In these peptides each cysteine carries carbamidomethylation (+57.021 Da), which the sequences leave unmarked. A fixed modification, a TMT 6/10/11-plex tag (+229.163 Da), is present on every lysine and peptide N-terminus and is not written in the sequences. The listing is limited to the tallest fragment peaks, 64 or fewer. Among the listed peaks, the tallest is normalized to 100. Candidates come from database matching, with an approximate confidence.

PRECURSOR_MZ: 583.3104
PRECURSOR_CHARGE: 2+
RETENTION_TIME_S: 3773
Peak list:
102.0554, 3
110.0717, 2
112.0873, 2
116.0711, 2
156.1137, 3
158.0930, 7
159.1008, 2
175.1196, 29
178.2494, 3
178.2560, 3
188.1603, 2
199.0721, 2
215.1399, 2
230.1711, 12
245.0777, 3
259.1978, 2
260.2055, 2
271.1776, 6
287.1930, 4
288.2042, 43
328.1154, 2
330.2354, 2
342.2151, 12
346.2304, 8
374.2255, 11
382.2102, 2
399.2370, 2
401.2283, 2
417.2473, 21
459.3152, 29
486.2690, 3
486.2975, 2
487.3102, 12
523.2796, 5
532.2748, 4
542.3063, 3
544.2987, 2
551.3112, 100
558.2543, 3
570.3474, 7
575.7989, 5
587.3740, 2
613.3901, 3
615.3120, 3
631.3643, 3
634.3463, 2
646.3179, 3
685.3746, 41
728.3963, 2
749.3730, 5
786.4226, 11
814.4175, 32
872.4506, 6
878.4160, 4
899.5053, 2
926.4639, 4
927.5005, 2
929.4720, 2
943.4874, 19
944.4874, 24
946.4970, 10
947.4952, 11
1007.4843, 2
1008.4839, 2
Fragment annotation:
  175.1196 y1
  288.2042 y2
  417.2473 y3
  532.2748 y4
  287.1930 b1
  374.2255 b2
  487.3102 b3
  634.3463 b4
  749.3730 b5
  878.4160 b6
  158.0930 y1-NH3
  271.1776 y2-NH3
  399.2370 y3-H2O
  615.3120 y5-CH4SO
  728.3963 y6-CH4SO
  570.3474 b4-CH4SO
  685.3746 b5-CH4SO
  814.4175 b6-CH4SO
  927.5005 b7-CH4SO
  259.1978 a1
  346.2304 a2
  459.3152 a3
  551.3112 precursor-CH4SO^2
  102.0554 Imm-E
  112.0873 Imm-R-NH3
  230.1711 whole tag
Best candidate: GSIM[Oxidation]DEIR [99%]
Theoretical neutral mass: 1164.6012 Da
Mass error: +4.4 ppm
Explained intensity: 70%
Bonds covered: 7 of 7
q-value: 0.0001
Source protein: ABC transporter related (Dhaf_2470, B8FU84)
Observed mass: 1164.606 Da
Order not shown by the fragments: none

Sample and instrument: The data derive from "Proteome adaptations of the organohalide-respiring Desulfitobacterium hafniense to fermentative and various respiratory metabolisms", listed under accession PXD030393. This sample is of Desulfitobacterium hafniense DCB-2 origin. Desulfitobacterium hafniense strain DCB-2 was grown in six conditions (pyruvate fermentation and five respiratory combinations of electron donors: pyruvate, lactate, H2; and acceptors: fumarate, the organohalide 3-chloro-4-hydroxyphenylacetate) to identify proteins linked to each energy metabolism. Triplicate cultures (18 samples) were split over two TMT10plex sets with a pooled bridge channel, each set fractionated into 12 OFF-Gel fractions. Experimental condition: strain: DCB-2; material: cells; extract: OFF-Gel peptide fraction; fraction: 01. The proteins underwent trypsin digestion. Recorded with HCD fragmentation (instrument: Orbitrap Fusion Lumos).